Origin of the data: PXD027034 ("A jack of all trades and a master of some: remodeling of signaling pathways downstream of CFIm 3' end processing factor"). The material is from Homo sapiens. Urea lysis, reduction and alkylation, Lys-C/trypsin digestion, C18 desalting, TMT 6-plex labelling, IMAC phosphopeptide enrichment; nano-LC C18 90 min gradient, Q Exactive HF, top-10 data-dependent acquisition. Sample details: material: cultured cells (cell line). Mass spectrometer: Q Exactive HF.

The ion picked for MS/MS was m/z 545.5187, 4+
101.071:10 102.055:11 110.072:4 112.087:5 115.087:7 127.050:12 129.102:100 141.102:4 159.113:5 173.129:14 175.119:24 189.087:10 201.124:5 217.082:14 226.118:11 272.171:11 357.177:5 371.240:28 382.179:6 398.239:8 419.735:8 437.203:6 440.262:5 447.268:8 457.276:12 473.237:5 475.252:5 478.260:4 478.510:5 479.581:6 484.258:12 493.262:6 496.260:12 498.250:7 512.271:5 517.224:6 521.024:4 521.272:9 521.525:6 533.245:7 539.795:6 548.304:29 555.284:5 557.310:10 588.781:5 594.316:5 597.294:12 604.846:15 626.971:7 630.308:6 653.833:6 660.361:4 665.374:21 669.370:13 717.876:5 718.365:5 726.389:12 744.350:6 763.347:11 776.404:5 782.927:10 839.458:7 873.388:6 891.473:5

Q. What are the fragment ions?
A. 175.119: y1 +R | 371.240: y3 +PV | 533.245: y8^2+ | 597.294: y9^2+ +K | 653.833: y10^2+ +I | 718.365: y11^2+ +E | 626.971: y15^3+ | 517.224: b5 | 630.308: b6 +L | 744.350: b7 +N | 873.388: b8 +E | 437.203: b8^2+ | 440.262: y4-98 | 419.735: y7-98^2+ | 484.258: y8-98^2+ | 548.304: y9-98^2+ | 588.781: y9-17^2+ | 604.846: y10-98^2+ | 669.370: y11-98^2+ | 726.389: y12-98^2+ | 782.927: y13-98^2+ | 521.024: parent-98^4+ | 357.177: int. ELN | 101.071: Q immonium | 102.055: E immonium | 112.087: R-17 immonium | 521.272: parent-98^4+ M+1 | 521.525: parent-98^4+ M+2

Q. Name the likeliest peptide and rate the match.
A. GDKSELNEIKENQRS[Phospho]PVR (prob. 0.99)

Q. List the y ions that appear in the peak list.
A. y1, y3, y8, y9, y10, y11 and y15.

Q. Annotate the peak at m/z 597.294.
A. Peak m/z 597.294 -> y9^2+: the last 9 residues (KENQRSPVR), charge 2+.

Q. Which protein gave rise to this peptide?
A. Peptidyl-prolyl cis-trans isomerase G (PPIG, Q13427), residues 383 to 400.